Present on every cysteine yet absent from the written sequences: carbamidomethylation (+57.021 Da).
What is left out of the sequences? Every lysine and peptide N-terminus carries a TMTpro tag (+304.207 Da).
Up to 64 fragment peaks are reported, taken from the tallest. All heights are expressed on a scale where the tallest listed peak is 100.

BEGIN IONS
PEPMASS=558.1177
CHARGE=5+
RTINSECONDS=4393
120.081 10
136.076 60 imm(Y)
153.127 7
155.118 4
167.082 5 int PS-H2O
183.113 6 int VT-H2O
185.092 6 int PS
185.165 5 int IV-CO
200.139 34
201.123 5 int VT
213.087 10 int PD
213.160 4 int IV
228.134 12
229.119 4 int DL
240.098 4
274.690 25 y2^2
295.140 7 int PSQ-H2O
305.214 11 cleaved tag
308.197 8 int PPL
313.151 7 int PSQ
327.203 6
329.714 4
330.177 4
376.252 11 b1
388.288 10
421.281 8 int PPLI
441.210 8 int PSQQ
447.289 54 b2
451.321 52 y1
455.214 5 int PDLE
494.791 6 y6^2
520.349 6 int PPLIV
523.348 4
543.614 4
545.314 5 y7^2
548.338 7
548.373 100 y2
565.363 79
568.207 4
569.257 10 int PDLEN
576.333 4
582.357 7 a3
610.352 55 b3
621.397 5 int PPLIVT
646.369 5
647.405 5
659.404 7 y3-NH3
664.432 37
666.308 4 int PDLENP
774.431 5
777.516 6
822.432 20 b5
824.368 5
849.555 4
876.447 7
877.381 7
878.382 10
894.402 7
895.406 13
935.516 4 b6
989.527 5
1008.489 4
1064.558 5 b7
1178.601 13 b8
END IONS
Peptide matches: {"AAYPDLENPPLIVTPSQQPK": 0.99}
PTMs: only the fixed ones; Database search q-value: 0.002; Protein match: Arginine--tRNA ligase, cytoplasmic (Rars1, Q9D0I9)

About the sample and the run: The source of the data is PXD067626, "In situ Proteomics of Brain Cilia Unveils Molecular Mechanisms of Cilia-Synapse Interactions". Derived from Mus musculus. The protein sample was treated with trypsin for digestion. The spectra were recorded with HCD fragmentation.